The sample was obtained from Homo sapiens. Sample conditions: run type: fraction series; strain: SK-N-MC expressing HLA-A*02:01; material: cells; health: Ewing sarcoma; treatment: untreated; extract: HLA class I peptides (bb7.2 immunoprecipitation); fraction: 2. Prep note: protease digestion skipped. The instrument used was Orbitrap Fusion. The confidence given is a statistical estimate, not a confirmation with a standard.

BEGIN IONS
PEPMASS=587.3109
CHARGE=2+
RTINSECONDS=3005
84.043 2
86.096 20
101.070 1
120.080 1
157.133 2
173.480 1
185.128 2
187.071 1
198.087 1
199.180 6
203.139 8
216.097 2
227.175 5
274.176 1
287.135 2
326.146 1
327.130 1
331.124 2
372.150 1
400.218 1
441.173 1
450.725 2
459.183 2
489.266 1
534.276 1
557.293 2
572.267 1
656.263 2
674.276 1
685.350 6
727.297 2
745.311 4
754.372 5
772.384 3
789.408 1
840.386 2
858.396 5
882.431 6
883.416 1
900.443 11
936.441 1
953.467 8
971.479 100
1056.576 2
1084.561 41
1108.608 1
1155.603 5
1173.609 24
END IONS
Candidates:
1) ILSGGEQSQALA [confident, 99%]
Modifications: none | Cleavages seen: 7 of 11 | Species: Homo sapiens | Measured neutral mass: 1172.607 Da
Ion assignments: 971.479: b10, 1084.561: b11, 1173.609: prec, 86.096: imm L/I, 900.443: b9, 203.139: y2, 953.467: b10-H2O, 199.180: a2, 882.431: b9-H2O, 685.350: b7, 754.372: b8-H2O, 227.175: b2, 772.384: b8, 557.293: b6, 331.124: int. SGGE, 185.128: y2-H2O, 287.135: int. SQA, 216.097: int. QS, 84.043: imm E-H2O, 400.218: int. SQAL, 274.176: y3, 101.070: imm Q, 489.266: y5, 187.071: int. GE, 198.087: int. QS-H2O, 372.150: int. GGEQ, 883.416: b9-NH3